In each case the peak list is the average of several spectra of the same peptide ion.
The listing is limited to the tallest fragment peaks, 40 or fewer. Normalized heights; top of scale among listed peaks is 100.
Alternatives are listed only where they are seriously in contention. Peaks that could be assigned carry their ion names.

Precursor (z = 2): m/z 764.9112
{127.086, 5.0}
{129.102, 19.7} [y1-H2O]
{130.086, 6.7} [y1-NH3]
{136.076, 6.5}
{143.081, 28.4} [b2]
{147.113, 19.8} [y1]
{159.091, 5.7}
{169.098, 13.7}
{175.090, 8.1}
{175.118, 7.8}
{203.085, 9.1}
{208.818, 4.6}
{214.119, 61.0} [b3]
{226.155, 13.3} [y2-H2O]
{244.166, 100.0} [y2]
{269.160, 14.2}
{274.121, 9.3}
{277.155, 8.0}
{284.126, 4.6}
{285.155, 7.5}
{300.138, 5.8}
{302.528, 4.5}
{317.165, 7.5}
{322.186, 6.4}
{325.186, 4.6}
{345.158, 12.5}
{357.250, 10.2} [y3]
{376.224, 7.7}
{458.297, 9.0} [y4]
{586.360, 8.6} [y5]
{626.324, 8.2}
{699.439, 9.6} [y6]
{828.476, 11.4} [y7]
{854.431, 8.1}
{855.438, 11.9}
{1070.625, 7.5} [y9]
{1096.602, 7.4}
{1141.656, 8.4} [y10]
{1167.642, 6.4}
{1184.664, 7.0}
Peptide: AAAM[+43.0058]ANKELQTIPK
ID confidence: 99%
PTMs: carbamylation on M4 | Monoisotopic mass: 1527.8079 Da | Share of listed intensity explained: 61% | Bond coverage: 11 of 13 | Source protein: Aspartate ammonia-lyase (aspA, P0AC38)

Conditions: The sample derives from Escherichia coli. Fragmentation used: HCD.